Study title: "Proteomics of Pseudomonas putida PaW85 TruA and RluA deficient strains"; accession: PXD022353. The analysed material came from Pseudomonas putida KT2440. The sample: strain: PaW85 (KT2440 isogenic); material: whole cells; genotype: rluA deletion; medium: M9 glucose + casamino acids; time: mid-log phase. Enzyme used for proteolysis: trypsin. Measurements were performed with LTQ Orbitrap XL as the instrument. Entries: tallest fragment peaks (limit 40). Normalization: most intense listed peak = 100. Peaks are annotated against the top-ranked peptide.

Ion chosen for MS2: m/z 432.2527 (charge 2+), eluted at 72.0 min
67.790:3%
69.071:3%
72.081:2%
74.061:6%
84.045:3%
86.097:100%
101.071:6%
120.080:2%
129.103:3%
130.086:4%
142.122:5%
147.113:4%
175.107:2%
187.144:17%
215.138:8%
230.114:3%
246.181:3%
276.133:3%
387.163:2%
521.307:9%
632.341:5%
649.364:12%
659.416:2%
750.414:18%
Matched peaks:
147.113  y1+
246.181  y2+
521.307  y4+
649.364  y5+
750.414  y6+
215.138  b2+
129.103  y1-H2O+
130.086  y1-NH3+
632.341  y5-NH3+
187.144  a2+
230.114  internal TQ
276.133  internal QF
72.081  V immonium
74.061  T immonium
84.045  Q-NH3 immonium
86.097  L/I immonium
101.071  Q immonium
120.080  F immonium
Best hit: ITQFQVK [high]
Mods: none | Chemical formula: C40H66N10O11 | Precursor error: -0.5 ppm | Backbone bonds with an ion: 5 of 6 | Protein match: Carboxy-terminal-processing protease (ctpA, Q88CX2) | Position in protein: 212-218